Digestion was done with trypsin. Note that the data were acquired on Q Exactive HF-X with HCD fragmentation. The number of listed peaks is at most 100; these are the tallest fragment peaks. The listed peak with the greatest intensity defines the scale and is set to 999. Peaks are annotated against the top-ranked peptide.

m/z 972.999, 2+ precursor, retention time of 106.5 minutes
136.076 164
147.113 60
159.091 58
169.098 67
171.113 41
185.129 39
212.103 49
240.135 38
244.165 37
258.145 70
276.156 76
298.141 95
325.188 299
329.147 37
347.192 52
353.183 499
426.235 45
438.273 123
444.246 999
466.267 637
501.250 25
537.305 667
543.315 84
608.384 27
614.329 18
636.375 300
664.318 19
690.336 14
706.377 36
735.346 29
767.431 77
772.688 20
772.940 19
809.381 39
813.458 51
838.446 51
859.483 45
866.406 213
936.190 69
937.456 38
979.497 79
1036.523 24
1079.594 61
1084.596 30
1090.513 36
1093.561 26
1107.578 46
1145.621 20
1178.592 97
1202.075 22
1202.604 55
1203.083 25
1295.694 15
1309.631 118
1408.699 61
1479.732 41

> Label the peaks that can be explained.
147.113 [y_1], 276.156 [y_2], 347.192 [y_3], 444.246 [y_4], 543.315 [y_5], 706.377 [y_6], 809.381 [y_7], 866.406 [y_8], 979.497 [y_9], 1178.592 [y_11], 1309.631 [y_12], 1408.699 [y_13], 1479.732 [y_14], 353.183 [b_4], 466.267 [b_5], 537.305 [b_6], 636.375 [b_7], 838.446 [b_9], 1079.594 [b_11], 258.145 [y_2-18], 426.235 [y_4-18], 212.103 [a_3], 325.188 [a_4], 438.273 [a_5], 169.098 [internal PA], 171.113 [internal GL], 185.129 [internal LA], 298.141 [internal PAE], 136.076 [Y immonium]

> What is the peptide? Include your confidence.
[-17.0265]-QAGLLAVMAQLGCYVPAEK, 99%

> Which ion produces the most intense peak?
m/z 444.246 corresponds to y_4, i.e. the last 4 residues (PAEK), charge 1+.

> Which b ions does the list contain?
b4, b5, b6, b7, b9 and b11.

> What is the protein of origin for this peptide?
DNA mismatch repair protein Msh6 (Msh6, P54276), residues 1144 to 1162.

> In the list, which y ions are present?
y1, y2, y3, y4, y5, y6, y7, y8, y9, y11, y12, y13 and y14.